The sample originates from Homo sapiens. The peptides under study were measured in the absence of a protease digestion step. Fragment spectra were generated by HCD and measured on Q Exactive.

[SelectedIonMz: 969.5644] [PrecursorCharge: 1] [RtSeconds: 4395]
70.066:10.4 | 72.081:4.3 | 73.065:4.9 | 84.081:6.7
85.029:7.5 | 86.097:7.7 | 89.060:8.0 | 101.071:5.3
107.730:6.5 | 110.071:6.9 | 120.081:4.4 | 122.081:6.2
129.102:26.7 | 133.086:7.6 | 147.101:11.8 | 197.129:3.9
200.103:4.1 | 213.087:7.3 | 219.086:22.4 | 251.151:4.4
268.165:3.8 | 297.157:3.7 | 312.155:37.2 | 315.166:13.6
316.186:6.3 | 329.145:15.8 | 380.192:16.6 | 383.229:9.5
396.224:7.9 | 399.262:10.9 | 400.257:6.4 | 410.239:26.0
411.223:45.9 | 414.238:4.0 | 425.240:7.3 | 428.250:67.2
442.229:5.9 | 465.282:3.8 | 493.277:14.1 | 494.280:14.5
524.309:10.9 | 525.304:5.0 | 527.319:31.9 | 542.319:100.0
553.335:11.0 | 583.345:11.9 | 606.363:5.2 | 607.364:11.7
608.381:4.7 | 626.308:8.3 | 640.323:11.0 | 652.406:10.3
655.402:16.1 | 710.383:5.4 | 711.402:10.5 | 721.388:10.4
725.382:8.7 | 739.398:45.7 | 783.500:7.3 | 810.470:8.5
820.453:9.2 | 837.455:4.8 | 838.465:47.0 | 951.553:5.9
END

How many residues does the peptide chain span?
Residues: 9.

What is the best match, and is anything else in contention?
GEKLPDVVL
Reliability: 0.99
Other candidates: -

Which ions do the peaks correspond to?
542.319 (y5), 428.250 (b4), 838.465 (b8), 411.223 (b4-NH3), 739.398 (b7), 312.155 (internal-PDV), 410.239 (b4-H2O), 655.402 (y6), 315.166 (b3), 640.323 (b6), 524.309 (y5-H2O), 711.402 (a7), 70.066 (Imm-P), 721.388 (b7-H2O), 820.453 (b8-H2O), 810.470 (a8), 86.097 (Imm-L/I), 783.500 (y7), 213.087 (internal-PD), 425.240 (internal-LPDV), 84.081 (Imm-K-NH3), 400.257 (a4), 951.553 (p-H2O), 525.304 (b5), 72.081 (Imm-V)

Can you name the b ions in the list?
b3, b4, b5, b6, b7 and b8.

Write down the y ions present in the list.
y5, y6 and y7.

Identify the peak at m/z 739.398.
The signal at m/z 739.398 corresponds to b7, namely the first 7 residues (GEKLPDV), charge 1+.

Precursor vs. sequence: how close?
theoretical_mz=969.5615; error=+3.0 ppm.